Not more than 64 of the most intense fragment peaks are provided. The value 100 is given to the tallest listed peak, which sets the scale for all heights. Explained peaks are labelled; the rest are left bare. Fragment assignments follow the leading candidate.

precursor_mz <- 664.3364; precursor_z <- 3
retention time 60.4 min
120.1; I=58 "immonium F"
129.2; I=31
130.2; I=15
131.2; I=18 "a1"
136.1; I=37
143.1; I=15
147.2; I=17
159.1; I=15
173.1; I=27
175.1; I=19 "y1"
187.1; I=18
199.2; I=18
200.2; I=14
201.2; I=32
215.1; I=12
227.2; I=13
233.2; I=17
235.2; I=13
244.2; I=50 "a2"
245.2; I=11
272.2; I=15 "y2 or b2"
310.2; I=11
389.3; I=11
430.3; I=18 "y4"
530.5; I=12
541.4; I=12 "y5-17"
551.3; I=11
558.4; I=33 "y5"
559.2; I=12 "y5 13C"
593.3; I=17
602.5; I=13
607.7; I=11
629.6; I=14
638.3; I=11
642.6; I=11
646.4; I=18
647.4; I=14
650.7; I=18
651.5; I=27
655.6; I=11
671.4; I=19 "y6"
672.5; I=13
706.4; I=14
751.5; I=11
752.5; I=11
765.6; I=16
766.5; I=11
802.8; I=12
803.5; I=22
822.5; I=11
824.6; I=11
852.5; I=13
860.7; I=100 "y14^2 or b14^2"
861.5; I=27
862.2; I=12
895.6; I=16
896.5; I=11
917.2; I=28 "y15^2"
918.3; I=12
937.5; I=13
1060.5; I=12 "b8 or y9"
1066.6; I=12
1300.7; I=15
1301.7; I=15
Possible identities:
1. [+57.0215]-TLDSWRDEFLIQASPR (90%)
Theoretical neutral mass: 1989.9908 Da
Bond coverage: 5 of 15
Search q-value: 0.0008
Protein match: Rab7 (Q6EIK7)
Protein positions: 98-113
Neutral mass: 1989.987 Da

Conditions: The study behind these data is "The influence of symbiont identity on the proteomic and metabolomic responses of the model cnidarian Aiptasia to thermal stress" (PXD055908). Material from Exaiptasia diaphana was analysed. Sample details: material: host tissue fraction (symbionts removed). Digestion enzyme: trypsin. These are HCD spectra acquired on Orbitrap Fusion Lumos. Fragment masses are of low resolution, good to about 0.5 m/z.